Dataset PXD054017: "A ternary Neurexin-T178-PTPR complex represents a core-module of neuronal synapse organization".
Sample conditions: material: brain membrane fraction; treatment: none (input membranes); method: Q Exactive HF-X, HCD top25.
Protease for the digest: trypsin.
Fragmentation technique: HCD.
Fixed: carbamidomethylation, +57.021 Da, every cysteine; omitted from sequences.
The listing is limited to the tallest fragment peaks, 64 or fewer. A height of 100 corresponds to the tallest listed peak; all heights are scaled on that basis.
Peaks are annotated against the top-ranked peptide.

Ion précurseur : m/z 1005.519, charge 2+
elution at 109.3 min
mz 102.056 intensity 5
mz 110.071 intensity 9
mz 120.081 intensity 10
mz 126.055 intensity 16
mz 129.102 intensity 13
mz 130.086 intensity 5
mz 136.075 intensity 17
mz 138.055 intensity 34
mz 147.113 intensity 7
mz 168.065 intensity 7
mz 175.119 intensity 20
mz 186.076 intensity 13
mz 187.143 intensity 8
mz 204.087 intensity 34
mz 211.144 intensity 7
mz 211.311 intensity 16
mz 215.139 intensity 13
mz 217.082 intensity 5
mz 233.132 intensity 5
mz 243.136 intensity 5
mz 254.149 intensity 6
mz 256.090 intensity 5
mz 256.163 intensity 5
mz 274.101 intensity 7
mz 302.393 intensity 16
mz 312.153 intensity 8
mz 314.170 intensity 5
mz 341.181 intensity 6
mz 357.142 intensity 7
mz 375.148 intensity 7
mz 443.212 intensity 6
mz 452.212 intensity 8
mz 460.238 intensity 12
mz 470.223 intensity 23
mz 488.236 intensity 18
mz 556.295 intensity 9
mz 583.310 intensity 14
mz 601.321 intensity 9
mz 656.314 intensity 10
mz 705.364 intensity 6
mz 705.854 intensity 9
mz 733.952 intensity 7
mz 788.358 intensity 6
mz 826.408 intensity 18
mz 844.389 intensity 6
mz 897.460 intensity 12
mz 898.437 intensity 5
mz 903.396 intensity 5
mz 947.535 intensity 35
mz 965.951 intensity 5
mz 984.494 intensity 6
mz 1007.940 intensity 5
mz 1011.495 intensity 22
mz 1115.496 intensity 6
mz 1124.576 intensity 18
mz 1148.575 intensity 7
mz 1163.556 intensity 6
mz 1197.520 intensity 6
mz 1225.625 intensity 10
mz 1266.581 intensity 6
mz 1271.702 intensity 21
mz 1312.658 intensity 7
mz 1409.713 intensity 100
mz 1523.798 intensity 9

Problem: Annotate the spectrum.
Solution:
m/z 175.119: y1 +R
m/z 656.314: y5
m/z 826.408: y7 +GL
m/z 897.460: y8 +A
m/z 1011.495: y9 +N
m/z 1124.576: y10 +I
m/z 1225.625: y11 +T
m/z 1312.658: y12 +S
m/z 1409.713: y13 +P
m/z 705.364: y13 2+
m/z 898.437: y17 2+
m/z 215.139: b2 +LT
m/z 488.236: b5 +GSE
m/z 601.321: b6 +L
m/z 254.149: b3-H2O
m/z 341.181: b4-H2O
m/z 470.223: b5-H2O
m/z 583.310: b6-H2O
m/z 187.143: a2
m/z 460.238: a5
m/z 211.144: LP internal
m/z 217.082: SE internal
m/z 243.136: EL internal
m/z 256.090: GSE-H2O internal
m/z 274.101: GSE internal
m/z 375.148: TGSE internal
m/z 102.056: imm(E)
m/z 120.081: imm(F)
m/z 136.075: imm(Y)
m/z 705.854: y13 2+ M+1

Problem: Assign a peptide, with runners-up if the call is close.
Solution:
- LTGSELPSTINAGLYGNFR - 0.99